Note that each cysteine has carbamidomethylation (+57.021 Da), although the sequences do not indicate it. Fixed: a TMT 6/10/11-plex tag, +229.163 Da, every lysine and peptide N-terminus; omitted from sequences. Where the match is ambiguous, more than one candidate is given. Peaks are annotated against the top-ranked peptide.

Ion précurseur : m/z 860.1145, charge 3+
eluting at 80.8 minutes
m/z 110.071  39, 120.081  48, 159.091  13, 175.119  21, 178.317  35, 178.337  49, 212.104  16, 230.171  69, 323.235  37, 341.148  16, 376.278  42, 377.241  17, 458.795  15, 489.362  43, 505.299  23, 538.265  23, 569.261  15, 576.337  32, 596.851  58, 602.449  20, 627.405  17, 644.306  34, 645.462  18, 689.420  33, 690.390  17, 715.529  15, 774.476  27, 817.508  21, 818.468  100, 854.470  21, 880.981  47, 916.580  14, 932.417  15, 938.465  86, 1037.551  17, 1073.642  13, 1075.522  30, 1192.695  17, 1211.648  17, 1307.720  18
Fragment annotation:
376.278,y1 +K
489.362,y2 +L
602.449,y3 +I
715.529,y4 +L
1073.642,y7 +DNE
938.465,b6
1075.522,b7 +H
538.265,b7++
644.306,b9++ +PD
932.417,b14++
110.071,imm. H
120.081,imm. F
230.171,whole tag
Shortlist:
1. GQFNFDHPDAFDNELILK, 90%
Molecular formula: C113[13C]8H178N26[15N]2O34 | Calculated monoisotopic mass: 2577.3269 Da | Precursor error: -2.0 ppm | Share of listed intensity explained: 40% | Cleavages seen: 8 of 17 | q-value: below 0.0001 | Protein match: Uridine-cytidine kinase 2 (UCK2, Q9BZX2) | Precursor neutral mass: 2577.322 Da | Order not shown by the fragments: G1-D6, P8-D9, A10-F11, D12-E14
Looks chimeric with: FQALEPNELDFEVGDKIR, charge 3, m/z 860.13; its peaks: y1 175.119, b2 505.299, b3 576.337, y3 645.462, b4 689.420, b5 818.468, y6 916.580, y8 1192.695, y9 1307.720

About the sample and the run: Source species: Homo sapiens. Enzymatic digestion was performed using trypsin. Fragmentation was carried out by HCD, with Orbitrap Fusion Lumos as the instrument.